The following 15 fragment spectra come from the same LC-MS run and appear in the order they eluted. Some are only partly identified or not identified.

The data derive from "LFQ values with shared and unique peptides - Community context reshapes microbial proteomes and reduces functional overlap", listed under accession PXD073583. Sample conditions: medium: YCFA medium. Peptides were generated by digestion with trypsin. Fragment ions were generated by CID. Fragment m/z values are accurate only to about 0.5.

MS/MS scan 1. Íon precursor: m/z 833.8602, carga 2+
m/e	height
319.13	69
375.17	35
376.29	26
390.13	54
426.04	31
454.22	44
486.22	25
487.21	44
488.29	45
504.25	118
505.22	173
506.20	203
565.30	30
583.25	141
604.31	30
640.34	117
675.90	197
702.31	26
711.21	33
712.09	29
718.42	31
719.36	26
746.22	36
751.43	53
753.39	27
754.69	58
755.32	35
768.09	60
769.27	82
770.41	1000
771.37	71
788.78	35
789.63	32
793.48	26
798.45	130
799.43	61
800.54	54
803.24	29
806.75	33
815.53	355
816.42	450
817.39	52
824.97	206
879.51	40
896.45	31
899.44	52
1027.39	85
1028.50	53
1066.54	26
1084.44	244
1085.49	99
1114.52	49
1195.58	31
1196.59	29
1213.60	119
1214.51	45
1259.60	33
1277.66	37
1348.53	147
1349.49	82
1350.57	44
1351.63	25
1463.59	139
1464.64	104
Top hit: ASSAHEGMQQSYAN[Deamidated]GK (prob. 98%)
Ion assignments: 319.13 -> y3 | 390.13 -> y4 | 896.45 -> y8 | 1084.44 -> y10 | 1213.60 -> y11 | 675.90 -> y12++ | 798.45 -> y15++ | 454.22 -> b5 | 583.25 -> b6 | 899.44 -> b9 | 1114.52 -> b11 | 1348.53 -> b13 | 1463.59 -> b14 | 1066.54 -> y10-H2O | 1195.58 -> y11-H2O | 565.30 -> b6-H2O | 753.39 -> b8-H2O | 1259.60 -> b12-H2O | 505.22 -> y9-H2O++ or b10-H2O++ | 640.34 -> y6 or b7 | 1027.39 -> y9 or b10 | 824.97 -> precursor-H2O++ | 1085.49 -> y10 13C | 1196.59 -> y11-H2O 13C | 1214.51 -> y11 13C | 1349.49 -> b13 13C | 1464.64 -> b14 13C

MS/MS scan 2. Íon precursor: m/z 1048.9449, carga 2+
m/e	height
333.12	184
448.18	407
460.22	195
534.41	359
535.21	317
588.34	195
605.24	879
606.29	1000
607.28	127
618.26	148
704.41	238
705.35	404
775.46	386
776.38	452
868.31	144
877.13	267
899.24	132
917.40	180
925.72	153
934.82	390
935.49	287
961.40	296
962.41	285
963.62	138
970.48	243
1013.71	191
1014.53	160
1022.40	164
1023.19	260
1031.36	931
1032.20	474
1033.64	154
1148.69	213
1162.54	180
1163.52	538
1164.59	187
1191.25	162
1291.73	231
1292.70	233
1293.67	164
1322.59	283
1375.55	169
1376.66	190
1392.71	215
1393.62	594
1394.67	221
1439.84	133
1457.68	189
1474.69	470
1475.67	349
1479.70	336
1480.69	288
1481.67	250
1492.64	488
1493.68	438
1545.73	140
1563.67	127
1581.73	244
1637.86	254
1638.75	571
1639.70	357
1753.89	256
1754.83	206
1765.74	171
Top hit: TGADN[Deamidated]GTSTENSGEAVASNGEK (prob. 85%); or something unlisted (prob. 15%)
Ion assignments: 333.12 -> y3 | 534.41 -> y5 | 605.24 -> y6 | 704.41 -> y7 | 775.46 -> y8 | 961.40 -> y10 | 1162.54 -> y12 | 1291.73 -> y13 | 1392.71 -> y14 | 1479.70 -> y15 | 1637.86 -> y17 | 877.13 -> y18++ | 934.82 -> y19++ | 460.22 -> b5 | 618.26 -> b7 | 705.35 -> b8 | 935.49 -> b10 | 1322.59 -> b14 | 1393.62 -> b15 | 1492.64 -> b16 | 1563.67 -> b17 | 588.34 -> y6-NH3 | 917.40 -> b10-H2O | 1031.36 -> b11-H2O | 1375.55 -> b15-H2O | 1376.66 -> b15-NH3 | 1474.69 -> b16-H2O | 1545.73 -> b17-H2O | 1032.20 -> b11-H2O 13C | 1292.70 -> y13 13C | 1394.67 -> b15 13C | 1475.67 -> b16-H2O 13C | 1480.69 -> y15 13C | 1493.68 -> b16 13C

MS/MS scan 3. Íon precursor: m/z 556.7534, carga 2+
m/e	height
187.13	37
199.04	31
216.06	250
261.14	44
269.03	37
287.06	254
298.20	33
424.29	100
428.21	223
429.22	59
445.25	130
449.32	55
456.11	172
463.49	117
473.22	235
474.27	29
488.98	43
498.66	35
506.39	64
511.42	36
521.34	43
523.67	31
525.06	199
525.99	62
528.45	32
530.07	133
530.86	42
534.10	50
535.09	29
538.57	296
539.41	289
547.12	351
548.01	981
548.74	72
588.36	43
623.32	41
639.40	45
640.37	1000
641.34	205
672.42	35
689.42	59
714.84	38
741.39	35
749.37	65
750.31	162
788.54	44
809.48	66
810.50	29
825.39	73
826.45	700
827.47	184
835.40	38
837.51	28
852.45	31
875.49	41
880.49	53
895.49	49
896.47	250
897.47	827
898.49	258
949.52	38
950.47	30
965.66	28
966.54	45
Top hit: TNAWN[Deamidated]TYNK (prob. 98%)
Ion assignments: 261.14 -> y2 | 424.29 -> y3 | 640.37 -> y5 | 826.45 -> y6 | 897.47 -> y7 | 449.32 -> y7++ | 216.06 -> b2 | 287.06 -> b3 | 473.22 -> b4 | 588.36 -> b5 | 689.42 -> b6 | 852.45 -> b7 | 966.54 -> b8 | 623.32 -> y5-NH3 | 880.49 -> y7-NH3 | 199.04 -> b2-NH3 | 835.40 -> b7-NH3 | 445.25 -> a4 | 548.01 -> precursor-H2O++ | 474.27 -> b4 13C | 641.34 -> y5 13C | 827.47 -> y6 13C | 898.49 -> y7 13C

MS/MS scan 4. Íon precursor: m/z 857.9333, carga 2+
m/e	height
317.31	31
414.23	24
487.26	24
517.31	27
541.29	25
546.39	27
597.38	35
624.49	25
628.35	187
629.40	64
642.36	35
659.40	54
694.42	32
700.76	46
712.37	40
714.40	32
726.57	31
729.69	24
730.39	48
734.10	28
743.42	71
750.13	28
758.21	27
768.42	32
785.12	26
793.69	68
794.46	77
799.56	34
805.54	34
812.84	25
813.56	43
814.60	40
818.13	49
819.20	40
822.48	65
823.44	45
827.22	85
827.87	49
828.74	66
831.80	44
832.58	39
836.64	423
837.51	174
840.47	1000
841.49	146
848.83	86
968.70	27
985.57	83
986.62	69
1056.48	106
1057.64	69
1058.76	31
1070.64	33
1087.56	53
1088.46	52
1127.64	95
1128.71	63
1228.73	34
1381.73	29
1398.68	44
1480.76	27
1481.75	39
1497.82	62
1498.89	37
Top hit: VTDK[Carbamyl]TAAQNDPDVVAK (prob. 90%)
Ion assignments: 317.31 -> y3 | 628.35 -> y6 | 743.42 -> y7 | 985.57 -> y9 | 1056.48 -> y10 | 1127.64 -> y11 | 1228.73 -> y12 | 487.26 -> b4 | 659.40 -> b6 | 730.39 -> b7 | 1087.56 -> b10 | 1398.68 -> b13 | 642.36 -> b6-NH3 | 712.37 -> b7-H2O | 1480.76 -> b14-NH3 | 840.47 -> b8-H2O or y8-NH3 | 848.83 -> precursor-H2O++ | 629.40 -> y6 13C | 1057.64 -> y10 13C | 1128.71 -> y11 13C

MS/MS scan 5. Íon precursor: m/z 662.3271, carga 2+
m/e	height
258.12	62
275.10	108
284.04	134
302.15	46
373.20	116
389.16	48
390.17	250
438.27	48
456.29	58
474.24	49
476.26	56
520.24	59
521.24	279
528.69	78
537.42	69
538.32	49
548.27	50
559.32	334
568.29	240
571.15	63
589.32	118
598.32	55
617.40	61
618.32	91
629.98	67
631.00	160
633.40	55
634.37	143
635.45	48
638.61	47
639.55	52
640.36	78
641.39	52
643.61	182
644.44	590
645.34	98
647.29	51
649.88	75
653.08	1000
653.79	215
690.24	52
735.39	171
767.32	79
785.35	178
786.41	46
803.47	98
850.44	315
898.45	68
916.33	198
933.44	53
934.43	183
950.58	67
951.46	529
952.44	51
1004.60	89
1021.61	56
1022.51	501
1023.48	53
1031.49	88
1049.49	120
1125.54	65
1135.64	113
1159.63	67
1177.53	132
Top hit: TSIATDTIMN[Deamidated]QK (prob. 98%)
Ion assignments: 275.10 -> y2 | 390.17 -> y3 | 521.24 -> y4 | 634.37 -> y5 | 735.39 -> y6 | 850.44 -> y7 | 951.46 -> y8 | 476.26 -> y8++ | 1022.51 -> y9 | 1135.64 -> y10 | 568.29 -> y10++ | 302.15 -> b3 | 373.20 -> b4 | 474.24 -> b5 | 589.32 -> b6 | 690.24 -> b7 | 803.47 -> b8 | 934.43 -> b9 | 1049.49 -> b10 | 1177.53 -> b11 | 258.12 -> y2-NH3 | 617.40 -> y5-NH3 | 933.44 -> y8-H2O | 559.32 -> y10-H2O++ | 284.04 -> b3-H2O | 456.29 -> b5-H2O | 785.35 -> b8-H2O | 1031.49 -> b10-H2O | 1159.63 -> b11-H2O | 653.08 -> precursor-H2O++ | 635.45 -> y5 13C | 786.41 -> b8-H2O 13C | 952.44 -> y8 13C | 1023.48 -> y9 13C

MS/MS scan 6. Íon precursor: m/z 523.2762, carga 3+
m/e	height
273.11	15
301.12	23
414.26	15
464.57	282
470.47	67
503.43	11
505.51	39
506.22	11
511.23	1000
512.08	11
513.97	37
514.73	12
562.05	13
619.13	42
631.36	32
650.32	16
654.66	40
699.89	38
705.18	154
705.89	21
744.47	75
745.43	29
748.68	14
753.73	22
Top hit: ASTANAIHN[Deamidated]AGDLLAK (prob. 60%); or ASTAN[Deamidated]AIHNAGDLLAK (prob. 15%); or something unlisted (prob. 25%)
Too few site-determining ions to place the modification firmly.
Ion assignments (best match): 470.47 -> y9++ | 705.18 -> y14++ | 505.51 -> b11++ | 464.57 -> y14-H2O+++

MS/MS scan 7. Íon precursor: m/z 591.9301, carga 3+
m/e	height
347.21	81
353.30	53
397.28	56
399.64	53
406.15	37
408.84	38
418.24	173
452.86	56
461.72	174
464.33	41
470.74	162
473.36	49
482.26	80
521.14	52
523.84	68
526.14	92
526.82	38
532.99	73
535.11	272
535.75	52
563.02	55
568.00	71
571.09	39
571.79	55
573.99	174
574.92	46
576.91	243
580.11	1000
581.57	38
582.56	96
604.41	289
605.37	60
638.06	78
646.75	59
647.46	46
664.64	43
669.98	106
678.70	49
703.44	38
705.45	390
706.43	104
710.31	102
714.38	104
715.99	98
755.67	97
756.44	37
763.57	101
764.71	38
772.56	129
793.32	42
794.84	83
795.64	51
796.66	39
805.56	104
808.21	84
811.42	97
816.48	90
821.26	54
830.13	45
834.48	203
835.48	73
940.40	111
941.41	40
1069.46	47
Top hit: N[Deamidated]DNHPMTEETWATVK (prob. 60%); or NDN[Deamidated]HPMTEETWATVK (prob. 35%)
Too few site-determining ions to place the modification firmly.
Ion assignments (best match): 347.21 -> y3 | 604.41 -> y5 | 705.45 -> y6 | 353.30 -> y6++ | 834.48 -> y7 | 532.99 -> y9++ | 772.56 -> y13++ | 830.13 -> y14++ | 710.31 -> b6 | 811.42 -> b7 | 940.40 -> b8 | 470.74 -> b8++ | 1069.46 -> b9 | 535.11 -> b9++ | 714.38 -> b12++ | 816.48 -> y7-H2O | 763.57 -> y13-H2O++ | 793.32 -> b7-H2O | 461.72 -> b8-H2O++ | 576.91 -> b10-H2O++ | 669.98 -> b11-H2O++ | 805.56 -> b14-H2O++ | 605.37 -> y5 13C | 706.43 -> y6 13C | 835.48 -> y7 13C | 941.41 -> b8 13C

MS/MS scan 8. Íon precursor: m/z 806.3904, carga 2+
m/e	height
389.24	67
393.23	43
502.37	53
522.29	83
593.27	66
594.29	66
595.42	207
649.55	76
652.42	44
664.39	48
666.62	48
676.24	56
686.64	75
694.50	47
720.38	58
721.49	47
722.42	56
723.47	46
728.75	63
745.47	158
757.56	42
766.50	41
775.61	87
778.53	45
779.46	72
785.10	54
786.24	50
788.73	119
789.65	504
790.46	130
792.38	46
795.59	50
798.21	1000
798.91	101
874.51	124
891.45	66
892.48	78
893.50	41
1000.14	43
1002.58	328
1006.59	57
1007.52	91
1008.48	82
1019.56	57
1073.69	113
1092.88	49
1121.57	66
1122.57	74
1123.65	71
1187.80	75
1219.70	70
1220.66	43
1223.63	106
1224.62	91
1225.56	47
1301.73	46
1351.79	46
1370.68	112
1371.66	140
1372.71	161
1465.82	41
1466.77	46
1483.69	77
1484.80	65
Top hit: KLFTDDN[Deamidated]LAAEMDK (prob. 85%); or something unlisted (prob. 15%)
Ion assignments: 393.23 -> y3 | 522.29 -> y4 | 593.27 -> y5 | 664.39 -> y6 | 892.48 -> y8 | 1007.52 -> y9 | 1122.57 -> y10 | 1223.63 -> y11 | 1370.68 -> y12 | 1483.69 -> y13 | 720.38 -> b6 | 1019.56 -> b9 | 1219.70 -> b11 | 874.51 -> y8-H2O | 1466.77 -> y13-NH3 | 1002.58 -> b9-NH3 | 1073.69 -> b10-NH3 | 893.50 -> y8 13C | 1220.66 -> b11 13C | 1224.62 -> y11 13C | 1484.80 -> y13 13C

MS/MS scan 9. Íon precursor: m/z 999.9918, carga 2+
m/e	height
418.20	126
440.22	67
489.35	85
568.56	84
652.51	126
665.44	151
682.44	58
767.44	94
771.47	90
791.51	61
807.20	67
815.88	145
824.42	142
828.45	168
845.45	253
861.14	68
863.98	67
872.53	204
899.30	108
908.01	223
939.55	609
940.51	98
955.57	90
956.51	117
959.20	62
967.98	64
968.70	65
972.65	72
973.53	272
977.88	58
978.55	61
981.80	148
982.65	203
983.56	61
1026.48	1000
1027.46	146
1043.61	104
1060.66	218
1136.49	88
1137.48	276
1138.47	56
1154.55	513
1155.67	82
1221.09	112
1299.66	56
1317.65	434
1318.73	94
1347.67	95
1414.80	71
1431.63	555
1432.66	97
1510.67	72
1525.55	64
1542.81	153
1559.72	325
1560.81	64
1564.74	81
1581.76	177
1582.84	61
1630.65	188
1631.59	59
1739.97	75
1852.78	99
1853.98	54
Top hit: ALALAQNYQSN[Deamidated]GDYASAIK (prob. 99%)
Ion assignments: 418.20 -> y4 | 489.35 -> y5 | 652.51 -> y6 | 767.44 -> y7 | 824.42 -> y8 | 939.55 -> y9 | 1026.48 -> y10 | 1154.55 -> y11 | 1317.65 -> y12 | 1431.63 -> y13 | 1559.72 -> y14 | 1630.65 -> y15 | 815.88 -> y15++ | 872.53 -> y16++ | 908.01 -> y17++ | 440.22 -> b5 | 682.44 -> b7 | 845.45 -> b8 | 973.53 -> b9 | 1060.66 -> b10 | 1347.67 -> b13 | 1510.67 -> b14 | 1581.76 -> b15 | 1739.97 -> b17 | 1852.78 -> b18 | 1136.49 -> y11-H2O | 1137.48 -> y11-NH3 | 1299.66 -> y12-H2O | 771.47 -> y14-H2O++ | 665.44 -> b7-NH3 | 828.45 -> b8-NH3 | 956.51 -> b9-NH3 | 1043.61 -> b10-NH3 | 1564.74 -> b15-NH3 | 955.57 -> b9-H2O or y18-H2O++ | 940.51 -> y9 13C | 1027.46 -> y10 13C | 1138.47 -> y11-NH3 13C | 1155.67 -> y11 13C | 1318.73 -> y12 13C | 1432.66 -> y13 13C | 1560.81 -> y14 13C | 1582.84 -> b15 13C | 1631.59 -> y15 13C

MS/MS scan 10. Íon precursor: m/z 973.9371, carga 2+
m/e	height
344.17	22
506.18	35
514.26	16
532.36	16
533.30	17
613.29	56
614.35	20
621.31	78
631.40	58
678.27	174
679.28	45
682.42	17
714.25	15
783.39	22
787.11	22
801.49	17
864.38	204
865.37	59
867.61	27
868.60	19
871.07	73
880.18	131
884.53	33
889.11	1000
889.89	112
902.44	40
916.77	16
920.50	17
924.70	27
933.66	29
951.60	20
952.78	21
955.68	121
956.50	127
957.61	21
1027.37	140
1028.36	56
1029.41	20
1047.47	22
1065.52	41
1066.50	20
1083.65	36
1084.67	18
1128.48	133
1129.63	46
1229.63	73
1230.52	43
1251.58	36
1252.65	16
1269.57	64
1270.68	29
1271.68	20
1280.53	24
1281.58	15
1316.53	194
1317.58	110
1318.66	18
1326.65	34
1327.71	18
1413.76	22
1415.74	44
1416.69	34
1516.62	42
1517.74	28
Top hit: VAPYTVSTTYWGN[Deamidated]DESR (prob. 98%)
Ion assignments: 506.18 -> y4 | 621.31 -> y5 | 678.27 -> y6 | 864.38 -> y7 | 1027.37 -> y8 | 1128.48 -> y9 | 1229.63 -> y10 | 1316.53 -> y11 | 1415.74 -> y12 | 1516.62 -> y13 | 889.11 -> y15++ | 631.40 -> b6 | 920.50 -> b9 | 1083.65 -> b10 | 1269.57 -> b11 | 1326.65 -> b12 | 880.18 -> y15-H2O++ | 514.26 -> b5-H2O | 613.29 -> b6-H2O | 902.44 -> b9-H2O | 1065.52 -> b10-H2O | 1251.58 -> b11-H2O | 1413.76 -> a13 | 679.28 -> y6 13C | 865.37 -> y7 13C | 1028.36 -> y8 13C | 1084.67 -> b10 13C | 1129.63 -> y9 13C | 1230.52 -> y10 13C | 1270.68 -> b11 13C | 1317.58 -> y11 13C | 1327.71 -> b12 13C | 1416.69 -> y12 13C | 1517.74 -> y13 13C

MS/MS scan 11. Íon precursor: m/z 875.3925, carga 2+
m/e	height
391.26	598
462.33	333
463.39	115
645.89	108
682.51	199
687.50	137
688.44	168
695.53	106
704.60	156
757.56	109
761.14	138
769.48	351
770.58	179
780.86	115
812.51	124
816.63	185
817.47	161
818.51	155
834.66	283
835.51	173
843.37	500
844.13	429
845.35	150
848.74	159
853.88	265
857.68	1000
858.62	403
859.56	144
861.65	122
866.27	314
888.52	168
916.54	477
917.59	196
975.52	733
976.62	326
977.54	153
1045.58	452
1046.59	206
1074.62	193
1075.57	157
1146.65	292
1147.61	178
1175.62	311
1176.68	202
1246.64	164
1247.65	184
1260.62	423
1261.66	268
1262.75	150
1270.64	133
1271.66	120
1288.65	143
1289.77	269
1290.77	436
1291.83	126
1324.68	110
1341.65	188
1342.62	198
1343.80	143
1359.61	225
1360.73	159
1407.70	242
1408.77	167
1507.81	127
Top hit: GN[Deamidated]GIM[Oxidation]NTEFSGYAPFK (prob. 90%)
Ion assignments: 391.26 -> y3 | 462.33 -> y4 | 682.51 -> y6 | 769.48 -> y7 | 916.54 -> y8 | 1045.58 -> y9 | 1146.65 -> y10 | 1260.62 -> y11 | 1407.70 -> y12 | 704.60 -> y12++ | 761.14 -> y13++ | 1288.65 -> b12 | 1359.61 -> b13 | 688.44 -> b7-NH3 | 1270.64 -> b12-H2O | 1341.65 -> b13-H2O | 1342.62 -> b13-NH3 | 866.27 -> precursor-H2O++ | 463.39 -> y4 13C | 770.58 -> y7 13C | 917.59 -> y8 13C | 1046.59 -> y9 13C | 1147.61 -> y10 13C | 1261.66 -> y11 13C | 1271.66 -> b12-H2O 13C | 1343.80 -> b13-NH3 13C | 1360.73 -> b13 13C | 1408.77 -> y12 13C

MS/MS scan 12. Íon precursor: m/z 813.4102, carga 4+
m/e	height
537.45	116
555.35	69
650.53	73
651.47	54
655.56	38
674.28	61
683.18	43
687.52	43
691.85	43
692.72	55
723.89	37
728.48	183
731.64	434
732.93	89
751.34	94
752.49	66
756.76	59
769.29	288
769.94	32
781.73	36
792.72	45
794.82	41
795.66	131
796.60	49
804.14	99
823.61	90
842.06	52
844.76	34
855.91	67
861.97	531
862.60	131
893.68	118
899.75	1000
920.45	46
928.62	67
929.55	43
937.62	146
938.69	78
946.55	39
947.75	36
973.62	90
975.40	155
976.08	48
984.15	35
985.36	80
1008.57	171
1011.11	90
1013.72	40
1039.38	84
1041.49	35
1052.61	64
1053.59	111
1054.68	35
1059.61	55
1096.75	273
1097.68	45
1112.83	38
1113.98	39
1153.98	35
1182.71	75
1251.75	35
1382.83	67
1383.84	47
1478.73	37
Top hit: EVVNIIDYLN[Deamidated]GSEDIEHPENKIPGTNALR (prob. 60%); or something unlisted (prob. 40%)
Ion assignments: 728.48 -> y7 | 1039.38 -> y19++ | 1096.75 -> y20++ | 731.64 -> y20+++ | 769.29 -> y21+++ | 861.97 -> y23+++ | 899.75 -> y24+++ | 975.40 -> y26+++ | 1008.57 -> y27+++ | 555.35 -> b5 | 946.55 -> b8 | 1059.61 -> b9 | 804.14 -> b21+++ | 537.45 -> b5-H2O | 823.61 -> y22+++ or y8-H2O

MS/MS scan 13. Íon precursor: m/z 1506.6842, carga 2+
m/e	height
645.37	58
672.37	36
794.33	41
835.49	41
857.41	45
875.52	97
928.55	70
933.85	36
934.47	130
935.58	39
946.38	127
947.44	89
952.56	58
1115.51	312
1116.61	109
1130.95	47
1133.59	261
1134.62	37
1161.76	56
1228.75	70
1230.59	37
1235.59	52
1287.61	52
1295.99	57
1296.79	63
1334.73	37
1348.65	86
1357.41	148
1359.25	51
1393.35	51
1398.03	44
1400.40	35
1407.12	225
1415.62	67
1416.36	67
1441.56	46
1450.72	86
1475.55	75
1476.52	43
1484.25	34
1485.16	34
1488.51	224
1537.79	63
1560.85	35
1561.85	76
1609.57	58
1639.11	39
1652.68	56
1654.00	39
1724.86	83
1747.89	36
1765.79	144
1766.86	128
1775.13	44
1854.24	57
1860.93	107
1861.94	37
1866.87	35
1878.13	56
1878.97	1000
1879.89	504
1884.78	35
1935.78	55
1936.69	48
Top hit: SGAGMQITEAPDEYSDLIGTGFVFDEVY via the M+1 peak (prob. 90%)
Ion assignments: 672.37 -> y5 | 1133.59 -> y10 | 1561.85 -> y14 | 1724.86 -> y15 | 645.37 -> b7 | 875.52 -> b9 | 946.38 -> b10 | 1287.61 -> b13 | 1450.72 -> b14 | 1537.79 -> b15 | 1652.68 -> b16 | 1765.79 -> b17 | 1878.97 -> b18 | 1115.51 -> y10-H2O | 1228.75 -> y11-H2O | 857.41 -> b9-H2O | 928.55 -> b10-H2O | 1747.89 -> b17-H2O | 1860.93 -> b18-H2O | 947.44 -> b10 13C | 1116.61 -> y10-H2O 13C | 1134.62 -> y10 13C | 1766.86 -> b17 13C | 1879.89 -> b18 13C

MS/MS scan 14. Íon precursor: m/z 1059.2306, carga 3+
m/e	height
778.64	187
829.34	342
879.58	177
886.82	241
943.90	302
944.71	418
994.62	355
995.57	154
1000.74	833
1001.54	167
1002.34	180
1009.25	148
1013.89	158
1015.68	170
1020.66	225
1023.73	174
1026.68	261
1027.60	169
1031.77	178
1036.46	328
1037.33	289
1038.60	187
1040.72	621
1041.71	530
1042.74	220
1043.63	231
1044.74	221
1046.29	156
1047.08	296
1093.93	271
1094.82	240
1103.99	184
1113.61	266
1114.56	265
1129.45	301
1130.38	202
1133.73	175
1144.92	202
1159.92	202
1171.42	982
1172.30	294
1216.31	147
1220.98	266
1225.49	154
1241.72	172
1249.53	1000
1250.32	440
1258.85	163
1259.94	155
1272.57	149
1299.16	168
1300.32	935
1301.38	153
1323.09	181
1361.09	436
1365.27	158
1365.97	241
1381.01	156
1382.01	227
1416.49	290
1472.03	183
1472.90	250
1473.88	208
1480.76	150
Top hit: TLETMTGVDLIIDDTPEAVVISGFDPIRR via the M+2 peak (prob. 90%)
Ion assignments: 1258.85 -> y11 | 778.64 -> y14++ | 829.34 -> y15++ | 886.82 -> y16++ | 943.90 -> y17++ | 1000.74 -> y18++ | 1113.61 -> y20++ | 1171.42 -> y21++ | 1220.98 -> y22++ | 1249.53 -> y23++ | 1365.27 -> y25++ | 1241.72 -> y11-NH3 | 1259.94 -> y11 13C

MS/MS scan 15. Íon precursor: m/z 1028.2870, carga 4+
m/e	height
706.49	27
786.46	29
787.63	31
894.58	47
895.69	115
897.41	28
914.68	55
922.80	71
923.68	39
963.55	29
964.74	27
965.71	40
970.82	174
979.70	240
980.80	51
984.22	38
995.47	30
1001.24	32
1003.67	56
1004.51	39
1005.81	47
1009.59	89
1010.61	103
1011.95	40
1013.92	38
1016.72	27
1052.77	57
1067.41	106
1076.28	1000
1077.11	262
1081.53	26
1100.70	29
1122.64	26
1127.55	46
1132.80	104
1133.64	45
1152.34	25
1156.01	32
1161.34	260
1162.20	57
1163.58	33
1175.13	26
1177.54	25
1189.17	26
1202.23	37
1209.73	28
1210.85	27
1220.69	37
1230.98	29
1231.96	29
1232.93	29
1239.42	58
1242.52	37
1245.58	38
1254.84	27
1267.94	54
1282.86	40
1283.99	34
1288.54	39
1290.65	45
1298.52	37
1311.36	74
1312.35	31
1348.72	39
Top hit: LKEATGADITFINLSGGVGIPYTPDQTPNDIAVIGEGVHK via the M+2 peak (prob. 85%); or something unlisted (prob. 15%)
Ion assignments: 1348.72 -> y13 | 895.69 -> y17++ | 1076.28 -> y20++ | 1132.80 -> y21++ | 1161.34 -> y22++ | 786.46 -> b8 | 979.70 -> b20++ | 970.82 -> b20-H2O++